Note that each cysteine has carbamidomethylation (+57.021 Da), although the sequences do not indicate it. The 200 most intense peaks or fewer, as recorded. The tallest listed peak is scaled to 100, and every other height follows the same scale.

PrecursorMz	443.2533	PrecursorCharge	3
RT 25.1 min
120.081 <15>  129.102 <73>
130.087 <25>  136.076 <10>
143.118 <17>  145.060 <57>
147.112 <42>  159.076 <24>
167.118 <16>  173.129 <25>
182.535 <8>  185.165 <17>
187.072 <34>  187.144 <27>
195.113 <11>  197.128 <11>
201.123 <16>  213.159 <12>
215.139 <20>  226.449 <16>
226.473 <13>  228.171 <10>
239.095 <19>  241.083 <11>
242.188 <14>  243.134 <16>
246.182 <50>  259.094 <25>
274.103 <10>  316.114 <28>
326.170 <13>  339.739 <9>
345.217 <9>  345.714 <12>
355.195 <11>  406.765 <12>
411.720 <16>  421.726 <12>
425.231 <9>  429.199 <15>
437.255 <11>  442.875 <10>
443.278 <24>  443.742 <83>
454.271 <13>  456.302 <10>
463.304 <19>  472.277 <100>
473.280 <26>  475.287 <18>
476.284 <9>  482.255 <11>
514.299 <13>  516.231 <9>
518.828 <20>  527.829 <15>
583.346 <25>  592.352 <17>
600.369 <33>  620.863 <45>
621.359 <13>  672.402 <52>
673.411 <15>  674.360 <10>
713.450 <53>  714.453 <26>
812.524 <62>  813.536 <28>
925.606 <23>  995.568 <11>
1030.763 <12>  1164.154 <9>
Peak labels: 147.112 (y1 +K); 246.182 (y2 +V); 472.277 (y4 +PE); 600.369 (y5 +K); 713.450 (y6 +L); 812.524 (y7 +V); 406.765 (y7^2); 925.606 (y8 +I); 463.304 (y8^2); 527.829 (y9^2 +E); 592.352 (y10^2 +E); 620.863 (y11^2 +G); 145.060 (b2 +SG); 274.103 (b3 +E); 516.231 (b5 +EI); 129.102 (y1-18); 130.087 (y1-17); 228.171 (y2-18); 454.271 (y4-18); 583.346 (y5-17); 518.828 (y9-18^2); 437.255 (parent-18^3); 159.076 (internal-GE-28); 185.165 (internal-IV-28); 187.072 (internal-GE); 213.159 (internal-IV); 215.139 (internal-EI-28); 241.083 (internal-EE-18); 242.188 (internal-LK); 243.134 (internal-EI); 259.094 (internal-EE); 316.114 (internal-GEE); 326.170 (internal-PEV); 355.195 (internal-KPE); 429.199 (internal-GEEI); 473.280 (y4 isotope); 621.359 (y11^2 isotope); 714.453 (y6 isotope)
Assignment: SGEEIVLKPEVK 99%
Modified residues: none | Chemical formula: C59H102N14O20 | Calculated mass: 1326.7395 Da | Share of listed intensity explained: 64% | Bonds covered: 10 of 11 | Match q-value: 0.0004

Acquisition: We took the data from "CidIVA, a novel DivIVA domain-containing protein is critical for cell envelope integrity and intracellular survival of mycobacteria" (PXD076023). The study examines the function of DivIVA-domain proteins of Mycobacterium smegmatis, here the interaction partners of Msm5083 in lipid biogenesis. Anti-FLAG immunoprecipitates from a strain expressing 3XFLAG-tagged Msm5083 and from a control strain carrying the empty 3XFLAG vector, both grown 12 h, were compared in four biological replicates each. Sample conditions: organism: Mycobacterium smegmatis; material: cell lysate immunoprecipitate; treatment: anti-FLAG pull-down; time: 12 h growth. Digestion was done with trypsin. Setup: orbitrap, HCD.